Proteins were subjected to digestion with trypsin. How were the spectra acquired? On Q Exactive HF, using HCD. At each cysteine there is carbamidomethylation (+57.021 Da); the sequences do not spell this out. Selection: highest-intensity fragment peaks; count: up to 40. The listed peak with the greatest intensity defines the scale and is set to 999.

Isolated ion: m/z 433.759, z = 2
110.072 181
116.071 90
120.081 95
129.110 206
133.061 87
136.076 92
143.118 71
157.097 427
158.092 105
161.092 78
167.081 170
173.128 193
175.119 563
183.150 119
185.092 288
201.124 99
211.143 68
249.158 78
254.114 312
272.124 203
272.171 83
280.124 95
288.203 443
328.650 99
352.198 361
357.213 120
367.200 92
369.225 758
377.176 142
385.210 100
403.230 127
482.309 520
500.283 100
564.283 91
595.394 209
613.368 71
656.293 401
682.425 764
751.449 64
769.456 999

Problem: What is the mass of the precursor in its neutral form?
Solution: M = (m/z − 1.00728) × 2 = 865.503 Da.

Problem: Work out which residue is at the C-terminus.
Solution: That is arginine (R).

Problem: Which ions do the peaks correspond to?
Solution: 157.097 a2; 158.092 y1-NH3; 167.081 b2-H2O; 173.128 int(SI-CO); 175.119 y1; 183.150 int(LP-CO); 185.092 b2; 201.124 int(SI); 211.143 int(LP); 254.114 b3-H2O; 272.124 b3; 272.171 y2; 352.198 y3-NH3; 357.213 a4; 367.200 b4-H2O; 369.225 y3; 385.210 b4; 482.309 y4; 595.394 y5; 682.425 y6; 751.449 y7-H2O; 769.456 y7

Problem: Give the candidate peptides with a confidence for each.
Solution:
- PSSILPPR (prob. 99%)

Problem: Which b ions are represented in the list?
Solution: b2, b3 and b4.

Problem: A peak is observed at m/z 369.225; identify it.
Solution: m/z 369.225 is y3: the last 3 residues (PPR), charge 1+.

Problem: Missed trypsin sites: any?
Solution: None were missed.